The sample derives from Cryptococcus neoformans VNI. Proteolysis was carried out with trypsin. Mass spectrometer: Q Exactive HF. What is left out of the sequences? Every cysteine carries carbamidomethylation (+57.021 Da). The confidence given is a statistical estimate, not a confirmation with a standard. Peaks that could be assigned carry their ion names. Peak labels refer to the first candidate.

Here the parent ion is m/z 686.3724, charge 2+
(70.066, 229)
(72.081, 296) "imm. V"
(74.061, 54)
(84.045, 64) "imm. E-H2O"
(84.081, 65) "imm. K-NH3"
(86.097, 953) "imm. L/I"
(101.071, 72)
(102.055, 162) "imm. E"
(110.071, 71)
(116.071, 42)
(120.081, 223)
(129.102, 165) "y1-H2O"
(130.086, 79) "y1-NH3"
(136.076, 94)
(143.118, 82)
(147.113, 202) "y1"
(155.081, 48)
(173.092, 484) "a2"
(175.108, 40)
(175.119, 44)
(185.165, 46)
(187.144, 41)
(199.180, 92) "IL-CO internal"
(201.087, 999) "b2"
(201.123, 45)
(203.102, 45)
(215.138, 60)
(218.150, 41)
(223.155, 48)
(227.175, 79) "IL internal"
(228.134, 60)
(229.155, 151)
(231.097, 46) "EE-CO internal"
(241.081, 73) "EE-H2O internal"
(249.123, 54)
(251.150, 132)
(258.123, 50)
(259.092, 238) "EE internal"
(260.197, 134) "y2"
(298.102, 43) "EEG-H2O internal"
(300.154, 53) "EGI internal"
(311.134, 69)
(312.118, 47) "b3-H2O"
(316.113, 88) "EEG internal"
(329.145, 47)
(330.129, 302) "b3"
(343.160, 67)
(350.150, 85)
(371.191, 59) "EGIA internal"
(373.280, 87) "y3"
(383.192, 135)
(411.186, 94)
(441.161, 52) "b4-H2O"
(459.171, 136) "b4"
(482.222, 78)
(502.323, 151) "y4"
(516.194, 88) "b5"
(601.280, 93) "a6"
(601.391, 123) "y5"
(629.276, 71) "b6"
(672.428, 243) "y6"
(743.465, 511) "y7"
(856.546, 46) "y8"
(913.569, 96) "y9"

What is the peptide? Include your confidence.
{"AEEEGIAAVEILK": "very high"}

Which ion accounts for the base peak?
m/z 201.087, ion b2, the first 2 residues (AE), charge 1+.

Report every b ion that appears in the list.
b2, b3, b4, b5 and b6.

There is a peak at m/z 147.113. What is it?
Ion: y1. m/z: 147.113. Corresponds to the last residue (K), charge 1+.

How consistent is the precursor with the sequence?
The mass error is +0.7 ppm, as the calculated m/z is 686.3719.